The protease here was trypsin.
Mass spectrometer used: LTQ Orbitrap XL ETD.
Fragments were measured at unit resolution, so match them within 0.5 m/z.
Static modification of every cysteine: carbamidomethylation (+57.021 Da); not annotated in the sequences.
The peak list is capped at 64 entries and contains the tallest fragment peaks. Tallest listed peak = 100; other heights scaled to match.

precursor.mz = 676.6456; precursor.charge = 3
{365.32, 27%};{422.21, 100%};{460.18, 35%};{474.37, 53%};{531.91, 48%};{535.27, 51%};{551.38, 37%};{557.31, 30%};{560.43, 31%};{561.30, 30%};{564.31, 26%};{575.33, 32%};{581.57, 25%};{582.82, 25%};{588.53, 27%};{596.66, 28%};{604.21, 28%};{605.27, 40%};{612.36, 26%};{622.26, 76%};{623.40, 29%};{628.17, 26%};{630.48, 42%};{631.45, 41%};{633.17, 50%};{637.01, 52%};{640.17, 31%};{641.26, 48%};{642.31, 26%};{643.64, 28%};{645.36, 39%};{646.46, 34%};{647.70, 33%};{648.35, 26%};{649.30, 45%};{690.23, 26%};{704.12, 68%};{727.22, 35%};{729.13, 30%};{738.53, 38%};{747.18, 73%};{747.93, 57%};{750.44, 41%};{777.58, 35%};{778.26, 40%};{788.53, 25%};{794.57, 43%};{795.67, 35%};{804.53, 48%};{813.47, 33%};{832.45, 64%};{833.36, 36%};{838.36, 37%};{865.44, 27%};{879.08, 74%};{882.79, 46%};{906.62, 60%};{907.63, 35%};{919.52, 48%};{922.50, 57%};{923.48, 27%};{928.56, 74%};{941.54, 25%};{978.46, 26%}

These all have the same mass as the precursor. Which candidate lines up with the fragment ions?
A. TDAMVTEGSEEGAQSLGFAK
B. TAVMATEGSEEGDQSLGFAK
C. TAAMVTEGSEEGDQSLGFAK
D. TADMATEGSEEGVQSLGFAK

Candidate B, TAVMATEGSEEGDQSLGFAK. Tally of matched b and y ions: 9 for A, 15 for B, 13 for C and 9 for D.

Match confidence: very high
Assigned peaks:
422.21,y4
622.26,y6
879.08,y17++
928.56,y18++
747.18,b15++
704.12,b14++ or b7
832.45,b17++
922.50,y9
535.27,y5
750.44,y7
778.26,y15++
727.22,y14++
813.47,y16++
575.33,b6
623.40,y6 iso1
865.44,y8
923.48,y9 iso1
365.32,y3
941.54,b19++